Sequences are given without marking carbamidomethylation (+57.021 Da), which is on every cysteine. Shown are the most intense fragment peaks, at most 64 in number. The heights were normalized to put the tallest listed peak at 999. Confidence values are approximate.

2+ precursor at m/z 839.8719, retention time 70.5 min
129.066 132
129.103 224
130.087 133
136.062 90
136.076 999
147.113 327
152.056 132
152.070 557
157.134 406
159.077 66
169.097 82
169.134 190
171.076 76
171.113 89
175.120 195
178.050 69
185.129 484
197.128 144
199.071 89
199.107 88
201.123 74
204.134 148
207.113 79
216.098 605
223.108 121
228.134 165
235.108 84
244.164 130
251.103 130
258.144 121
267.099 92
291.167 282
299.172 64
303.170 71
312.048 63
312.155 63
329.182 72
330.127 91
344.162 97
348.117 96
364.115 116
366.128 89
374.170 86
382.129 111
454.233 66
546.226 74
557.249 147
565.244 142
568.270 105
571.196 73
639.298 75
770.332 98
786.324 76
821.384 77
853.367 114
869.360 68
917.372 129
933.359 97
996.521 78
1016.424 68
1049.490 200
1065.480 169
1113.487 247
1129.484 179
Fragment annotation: 147.11 y1+ +K, 204.13 y2+ +G, 291.17 y3+ +S, 454.23 y4+ +Y, 568.27 y5+ +N, 770.33 y7+ +SD, 917.37 y8+ +M[+15.9949], 1016.42 y9+ +V, 1129.48 y10+ +P[+15.9949], 565.24 y10++, 185.13 b2+ +LA, 129.10 y1-H2O+, 130.09 y1-NH3+, 853.37 y8-CH4SO+, 1065.48 y10-CH4SO+, 157.13 a2+, 348.12 int YSD-H2O, 366.13 int YSD, 136.08 imm(Y)
Proposed peptide: LAYSDP[+15.9949]VM[+15.9949]SDNYSGK (0.70)
Precursor neutral mass: 1677.729 Da

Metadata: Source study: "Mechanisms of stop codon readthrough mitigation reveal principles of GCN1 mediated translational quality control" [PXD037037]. The study's record names Caenorhabditis elegans and Homo sapiens. Digestion protease: trypsin. Peptides were fragmented with HCD and the spectra were recorded on Q Exactive HF.